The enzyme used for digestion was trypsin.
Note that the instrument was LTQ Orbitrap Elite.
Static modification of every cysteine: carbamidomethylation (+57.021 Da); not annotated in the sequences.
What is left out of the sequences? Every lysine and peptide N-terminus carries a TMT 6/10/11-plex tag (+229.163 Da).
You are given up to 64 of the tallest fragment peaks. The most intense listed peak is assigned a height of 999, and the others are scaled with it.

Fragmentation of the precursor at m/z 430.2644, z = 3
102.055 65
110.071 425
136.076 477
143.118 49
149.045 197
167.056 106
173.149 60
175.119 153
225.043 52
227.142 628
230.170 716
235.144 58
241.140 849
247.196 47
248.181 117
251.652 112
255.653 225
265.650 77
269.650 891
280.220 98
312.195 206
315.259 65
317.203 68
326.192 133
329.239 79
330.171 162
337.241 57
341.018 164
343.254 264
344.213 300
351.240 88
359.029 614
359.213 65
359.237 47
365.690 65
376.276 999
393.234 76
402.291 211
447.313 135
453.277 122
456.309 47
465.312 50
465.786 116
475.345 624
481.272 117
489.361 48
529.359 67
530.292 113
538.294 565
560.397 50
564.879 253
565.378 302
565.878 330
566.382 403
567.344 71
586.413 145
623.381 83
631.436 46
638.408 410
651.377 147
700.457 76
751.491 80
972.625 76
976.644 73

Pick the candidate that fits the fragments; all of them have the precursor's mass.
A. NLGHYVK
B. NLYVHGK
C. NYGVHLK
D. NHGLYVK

D, namely NHGLYVK. The matched b and y ions number 6 for A, 2 for B, 3 for C and 11 for D.

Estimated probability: 0.99
Peaks accounted for:
110.071  Imm-H
136.076  Imm-Y
230.170  tag ion
241.140  b2²⁺
269.650  b3²⁺
326.192  b4²⁺
344.213  b1
376.276  y1
453.277  a2
475.345  y2
481.272  b2
538.294  b3
623.381  a4
638.408  y3
651.377  b4
751.491  y4